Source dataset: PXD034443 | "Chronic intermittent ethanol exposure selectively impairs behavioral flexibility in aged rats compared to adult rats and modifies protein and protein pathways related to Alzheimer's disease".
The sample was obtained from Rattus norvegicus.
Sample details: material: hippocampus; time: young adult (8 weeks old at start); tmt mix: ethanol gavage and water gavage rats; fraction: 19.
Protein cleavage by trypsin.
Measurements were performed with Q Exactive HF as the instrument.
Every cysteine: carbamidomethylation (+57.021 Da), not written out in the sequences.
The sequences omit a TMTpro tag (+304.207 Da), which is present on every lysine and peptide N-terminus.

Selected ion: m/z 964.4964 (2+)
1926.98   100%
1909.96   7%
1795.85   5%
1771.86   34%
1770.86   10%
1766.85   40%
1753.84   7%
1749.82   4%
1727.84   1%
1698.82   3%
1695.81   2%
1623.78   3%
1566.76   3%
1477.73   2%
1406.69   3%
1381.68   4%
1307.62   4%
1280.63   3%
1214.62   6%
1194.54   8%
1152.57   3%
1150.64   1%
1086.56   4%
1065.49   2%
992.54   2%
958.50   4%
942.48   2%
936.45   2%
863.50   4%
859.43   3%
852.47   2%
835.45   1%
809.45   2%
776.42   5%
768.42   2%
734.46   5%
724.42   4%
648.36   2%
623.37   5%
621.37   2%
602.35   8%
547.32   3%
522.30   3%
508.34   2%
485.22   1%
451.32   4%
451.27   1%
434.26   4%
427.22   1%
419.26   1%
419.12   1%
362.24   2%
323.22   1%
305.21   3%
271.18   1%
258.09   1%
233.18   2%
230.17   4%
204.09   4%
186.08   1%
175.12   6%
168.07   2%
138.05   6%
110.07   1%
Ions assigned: 175.12: y1; 271.18: y2-NH3; 305.21: whole tag; 362.24: b1; 419.12: int(CEE); 419.26: b2; 451.27: y3; 522.30: y4; 547.32: b3; 621.37: y5; 648.36: b4; 734.46: y6; 776.42: b5; 863.50: y7; 936.45: b6; 992.54: y8; 1065.49: b7; 1152.57: y9; 1194.54: b8; 1280.63: y10; 1307.62: b9; 1381.68: y11; 1406.69: b10; 1477.73: b11; 1566.76: y13
ID: GGQTQCEELVAYLR (prob. 0.99)
Molecular formula: C76[13C]7H135N21[15N]2O27S; Monoisotopic mass: 1926.9794 Da; Precursor mass error: -0.6 ppm; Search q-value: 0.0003; Protein: Integrin subunit alpha V (Itgav, F1LZX9); Location: 560-573; Species: Rattus norvegicus; Neutral mass: 1926.978 Da